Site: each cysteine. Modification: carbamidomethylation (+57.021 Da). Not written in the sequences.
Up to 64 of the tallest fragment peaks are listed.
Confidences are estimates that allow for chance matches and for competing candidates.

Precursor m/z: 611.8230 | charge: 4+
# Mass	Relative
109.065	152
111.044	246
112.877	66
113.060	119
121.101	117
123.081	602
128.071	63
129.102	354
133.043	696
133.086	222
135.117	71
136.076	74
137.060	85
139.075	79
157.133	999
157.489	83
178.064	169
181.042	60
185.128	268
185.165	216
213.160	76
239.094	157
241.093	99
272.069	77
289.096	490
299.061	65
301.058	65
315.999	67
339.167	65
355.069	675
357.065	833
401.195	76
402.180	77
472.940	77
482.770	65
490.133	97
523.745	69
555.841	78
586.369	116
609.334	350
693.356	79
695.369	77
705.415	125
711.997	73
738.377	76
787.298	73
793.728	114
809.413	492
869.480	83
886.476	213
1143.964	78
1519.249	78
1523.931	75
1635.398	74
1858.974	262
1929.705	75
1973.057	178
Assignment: ALCQLSPENRQPLKAEGYLTR
Probability: 90%
Not ruled out: none
Elemental formula: C105H174N32O33S; Theoretical neutral mass: 2443.2642 Da; Bonds covered: 6 of 20; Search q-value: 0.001; Organism: Synechocystis sp.
Interpreted peaks: 133.043 immonium C(cam); 136.076 immonium Y; 157.133 a2; 185.128 b2; 402.180 int LCQ; 609.334 y5; 738.377 y6; 809.413 y7; 886.476 y15^2; 1858.974 y16

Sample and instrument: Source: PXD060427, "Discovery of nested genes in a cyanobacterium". Species of origin: Synechocystis sp. PCC 6803. Sample conditions: strain: PCC 6803; material: cells; genotype: wild type with plasmid pVZ322S expressing Slr1079-3xFLAG; treatment: bait: Slr1079-3xFLAG; time: 24 h after rhamnose induction; medium: CD medium (high-density cultivation); extract: anti-FLAG co-immunoprecipitation eluate. enzyme=trypsin. Analysis was carried out on Q Exactive HF. Where isotope peaks gave a fragment's charge, it was converted to its singly charged m/z.